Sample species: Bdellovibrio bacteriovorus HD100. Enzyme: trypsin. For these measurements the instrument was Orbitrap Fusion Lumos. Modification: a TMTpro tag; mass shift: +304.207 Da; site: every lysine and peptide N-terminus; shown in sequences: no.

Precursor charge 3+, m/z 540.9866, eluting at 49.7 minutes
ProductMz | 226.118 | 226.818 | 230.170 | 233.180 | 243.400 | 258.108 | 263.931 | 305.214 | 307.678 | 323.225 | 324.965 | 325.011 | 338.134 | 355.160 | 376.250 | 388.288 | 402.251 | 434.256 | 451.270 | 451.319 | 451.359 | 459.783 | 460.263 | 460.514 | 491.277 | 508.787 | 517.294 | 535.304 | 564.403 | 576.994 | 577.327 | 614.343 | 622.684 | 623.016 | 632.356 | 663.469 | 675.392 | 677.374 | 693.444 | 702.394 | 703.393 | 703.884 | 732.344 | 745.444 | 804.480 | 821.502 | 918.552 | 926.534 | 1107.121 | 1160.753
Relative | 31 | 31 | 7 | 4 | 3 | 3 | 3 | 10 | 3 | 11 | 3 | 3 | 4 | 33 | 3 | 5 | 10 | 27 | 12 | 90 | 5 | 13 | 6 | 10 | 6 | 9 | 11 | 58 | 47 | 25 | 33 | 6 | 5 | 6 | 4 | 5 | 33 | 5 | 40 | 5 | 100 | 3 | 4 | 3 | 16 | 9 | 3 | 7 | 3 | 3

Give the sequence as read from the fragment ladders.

Since the precursor at m/z 540.9866 has charge 3+, its neutral mass is 1619.938 Da.

y series, reading in from the C-terminus, initial value water plus a proton (19.018):
y1 451.319: +432.301 = K(+304.21)
y2 564.403: +113.084 = L/I
y3 693.444: +129.041 = E
y4 821.502: +128.058 = Q
y5 918.552: +97.050 = P
Gap from the last y ion to MH+: 702.39 = a gap that this step does not resolve

b ladder as read from the N-terminus, with a proton (1.007) as the base:
b1 434.256: +433.249 = E with the terminal +304.21
b2 535.304: +101.048 = T
b3 632.356: +97.052 = P
b4 703.393: +71.037 = A

With a calculated mass of 1619.938 Da, ETPAPQEIK is the matched peptide. The steps do not tell L from I, so the letters chosen there are not shown by the ladders.

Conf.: confident
Fragment matches:
  226.12 internal PQ
  258.11 internal QE
  305.21 intact tag
  355.16 internal PQE
  402.25 y4-H2O++
  434.26 b1+
  451.27 y5-NH3++
  451.32 y1+
  459.78 y5++
  517.29 b2-H2O+
  535.30 b2+
  564.40 y2+
  614.34 b3-H2O+
  632.36 b3+
  693.44 y3+
  703.39 b4+
  804.48 y4-NH3+
  821.50 y4+
  918.55 y5+